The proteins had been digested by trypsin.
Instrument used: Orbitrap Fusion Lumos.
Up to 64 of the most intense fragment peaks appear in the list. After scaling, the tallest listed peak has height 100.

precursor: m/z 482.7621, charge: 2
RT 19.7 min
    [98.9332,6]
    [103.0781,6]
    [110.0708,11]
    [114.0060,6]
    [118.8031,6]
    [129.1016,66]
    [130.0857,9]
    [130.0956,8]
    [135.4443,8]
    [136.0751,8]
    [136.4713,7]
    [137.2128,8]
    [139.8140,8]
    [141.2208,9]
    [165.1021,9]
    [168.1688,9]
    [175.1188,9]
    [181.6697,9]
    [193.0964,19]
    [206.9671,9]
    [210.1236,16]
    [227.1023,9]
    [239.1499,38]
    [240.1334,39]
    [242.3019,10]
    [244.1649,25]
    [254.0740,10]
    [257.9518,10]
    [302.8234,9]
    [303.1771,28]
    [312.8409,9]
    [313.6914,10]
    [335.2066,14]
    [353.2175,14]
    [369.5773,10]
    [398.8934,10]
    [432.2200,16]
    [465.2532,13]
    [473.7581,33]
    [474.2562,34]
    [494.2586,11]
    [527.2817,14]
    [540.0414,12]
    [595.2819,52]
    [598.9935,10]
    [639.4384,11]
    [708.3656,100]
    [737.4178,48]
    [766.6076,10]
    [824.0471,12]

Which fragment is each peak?
y5 at 708.37 | y4 at 595.28 | b2-NH3 at 240.13 | b2-H2O at 239.15 | prec-H2O^2+ 13C at 474.26 | prec-H2O^2+ at 473.76 | y2 at 303.18 | y3 at 432.22 | b3-NH3 at 353.22 | y1 at 175.12 | Imm-Y at 136.08

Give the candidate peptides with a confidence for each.
QKLYEQR [98%]

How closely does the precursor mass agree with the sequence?
m/z calculated: 482.7642. Resulting error: -4.3 ppm.